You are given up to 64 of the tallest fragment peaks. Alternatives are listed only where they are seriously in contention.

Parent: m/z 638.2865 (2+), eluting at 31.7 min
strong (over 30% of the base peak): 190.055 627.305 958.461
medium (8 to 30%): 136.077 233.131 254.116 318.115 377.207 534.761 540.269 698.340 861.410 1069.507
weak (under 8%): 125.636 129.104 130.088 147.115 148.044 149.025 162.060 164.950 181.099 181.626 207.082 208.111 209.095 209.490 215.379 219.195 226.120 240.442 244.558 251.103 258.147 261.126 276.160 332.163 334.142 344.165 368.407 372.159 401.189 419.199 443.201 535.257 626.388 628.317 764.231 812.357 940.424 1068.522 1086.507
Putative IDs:
- [+42.0106]-M[+15.9949]QPYASYTEK 0.99
Molecular formula: C56H82N12O20S | Mass error: +7.5 ppm | Cleavages seen: 9 of 9 | Taxon: Homo sapiens | Stretches of unproven order: none
Peak annotations: 190.055 b(1) | 958.461 y(8) | 627.305 y(5) | 698.340 y(6) | 1069.507 y(9)-NH3 | 136.077 immonium Y | 861.410 y(7) | 534.761 y(9)-H2O++ | 318.115 b(2) | 377.207 y(3) | 254.116 b(2)-CH4SO | 540.269 y(4) | 233.131 int PY-CO | 162.060 a(1) | 261.126 int PY | 332.163 int PYA | 1068.522 y(9)-H2O | 129.104 y(1)-H2O | 147.115 y(1) | 258.147 y(2)-H2O | 535.257 y(9)-NH3++ | 251.103 int SY | 419.199 int PYAS | 130.088 y(1)-NH3 | 276.160 y(2) | 226.120 int QP

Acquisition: The sample analysed here came from Homo sapiens. The experiment used HCD for fragmentation.